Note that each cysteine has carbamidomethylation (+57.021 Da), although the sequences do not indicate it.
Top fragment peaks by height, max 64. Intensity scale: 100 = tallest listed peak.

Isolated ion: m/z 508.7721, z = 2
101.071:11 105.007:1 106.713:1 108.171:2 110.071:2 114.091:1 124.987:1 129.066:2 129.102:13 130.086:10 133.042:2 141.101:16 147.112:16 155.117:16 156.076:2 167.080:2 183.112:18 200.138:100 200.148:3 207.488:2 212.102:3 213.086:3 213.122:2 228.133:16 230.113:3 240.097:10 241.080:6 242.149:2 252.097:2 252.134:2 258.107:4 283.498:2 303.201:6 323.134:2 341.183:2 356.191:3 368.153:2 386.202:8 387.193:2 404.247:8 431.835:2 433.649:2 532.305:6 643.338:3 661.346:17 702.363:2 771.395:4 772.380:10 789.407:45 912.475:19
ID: NIQEQTGVK
Match probability: 0.99
Modified residues: none; Chemical formula: C42H73N13O16; Theoretical neutral mass: 1015.5298 Da; Precursor error: -0.2 ppm; Cleavages seen: 6 of 8; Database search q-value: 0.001; Measured neutral mass: 1015.530 Da
Annotation:
* 200.138 = a2
* 789.407 = y7
* 661.346 = y6
* 147.112 = y1
* 228.133 = b2
* 129.102 = y1-H2O
* 101.071 = imm. Q
* 130.086 = y1-NH3
* 772.380 = y7-NH3
* 240.097 = int(QE-H2O)
* 404.247 = y4
* 386.202 = y7-H2O++
* 532.305 = y5
* 303.201 = y3
* 771.395 = y7-H2O
* 258.107 = int(QE)
* 356.191 = b3
* 230.113 = int(QT)
* 212.102 = int(QT-H2O)
* 643.338 = y6-H2O
* 242.149 = int(IQ)

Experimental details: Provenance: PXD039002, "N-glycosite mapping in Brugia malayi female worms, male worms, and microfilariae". The analysed material came from Brugia malayi. The sample: material: whole worms; time: adult female; treatment: PNGase F deglycosylation in 18O water; extract: total tryptic peptides (no enrichment). The protein sample was treated with trypsin for digestion. Fragmentation was carried out by HCD, with Q Exactive as the instrument.